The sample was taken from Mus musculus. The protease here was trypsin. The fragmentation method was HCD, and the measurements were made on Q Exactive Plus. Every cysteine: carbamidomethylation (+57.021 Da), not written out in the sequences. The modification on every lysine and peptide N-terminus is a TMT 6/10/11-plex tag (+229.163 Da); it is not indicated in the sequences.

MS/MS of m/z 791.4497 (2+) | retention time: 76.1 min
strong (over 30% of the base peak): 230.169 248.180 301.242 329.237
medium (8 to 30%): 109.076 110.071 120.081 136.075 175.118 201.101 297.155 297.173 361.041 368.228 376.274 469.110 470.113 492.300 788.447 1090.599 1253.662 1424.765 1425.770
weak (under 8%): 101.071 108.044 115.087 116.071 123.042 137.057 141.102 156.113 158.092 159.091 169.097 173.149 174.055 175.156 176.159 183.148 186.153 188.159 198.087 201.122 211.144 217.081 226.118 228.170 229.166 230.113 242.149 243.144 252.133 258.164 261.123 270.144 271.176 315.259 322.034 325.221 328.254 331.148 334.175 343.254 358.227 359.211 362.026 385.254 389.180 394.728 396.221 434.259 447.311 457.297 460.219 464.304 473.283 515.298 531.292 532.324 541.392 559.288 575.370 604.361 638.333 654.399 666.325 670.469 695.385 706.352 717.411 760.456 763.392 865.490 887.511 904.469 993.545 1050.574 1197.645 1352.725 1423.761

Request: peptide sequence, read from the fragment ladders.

The precursor, m/z 791.4497 with charge state 2+, has neutral mass 1580.885 Da.

With water plus a proton (19.018) as the starting point, the y ladder from the C-terminus reads:
y1 175.118: +156.100 = R
y3 385.254: +210.136 = a gap, perhaps L/I + P
y4 532.324: +147.070 = F
y5 695.385: +163.061 = Y
y7 865.490: +170.105 = a gap, perhaps A + V, or G + L/I
y8 993.545: +128.055 = Q
y9 1090.599: +97.054 = P
y10 1253.662: +163.063 = Y
Mass difference, last y ion to MH+: 328.23 = V with the terminal +229.16

b series from the N-terminal end, starting value H+ (1.007):
b1 329.237: +328.230 = V with the terminal +229.16
b2 492.300: +163.063 = Y
b4 717.411: +225.111 = a gap, perhaps P + Q
b5 788.447: +71.036 = A
b6 887.511: +99.064 = V
b7 1050.574: +163.063 = Y
b8 1197.645: +147.071 = F
What remains between the final b ion and the whole peptide (MH+, less water)? 366.24 = an unresolved gap

These singly charged ions give only part of the sequence: VYPQAVYF<gap 210.136>R.

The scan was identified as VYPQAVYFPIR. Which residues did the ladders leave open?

PI weighs 210.137, for the gap of 210.136.
Total: 1580.892 Da calculated, 1580.885 Da from the precursor.

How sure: 99%
Peak assignments: 175.118 y1 | 385.254 y3 | 532.324 y4 | 695.385 y5 | 865.490 y7 | 993.545 y8 | 1090.599 y9 | 1253.662 y10 | 329.237 b1 | 492.300 b2 | 717.411 b4 | 788.447 b5 | 887.511 b6 | 1050.574 b7 | 1197.645 b8 | 158.092 y1-NH3 | 271.176 y2-NH3 | 368.228 y3-NH3 | 515.298 y4-NH3 | 301.242 a1 | 464.304 a2 | 760.456 a5 | 297.155 PQA internal | 334.175 AVY internal | 389.180 YPQ internal | 396.221 PQAV internal | 460.219 YPQA internal | 559.288 PQAVY internal | 706.352 PQAVYF internal | 101.071 Q immonium | 120.081 F immonium | 136.075 Y immonium | 230.169 tag ion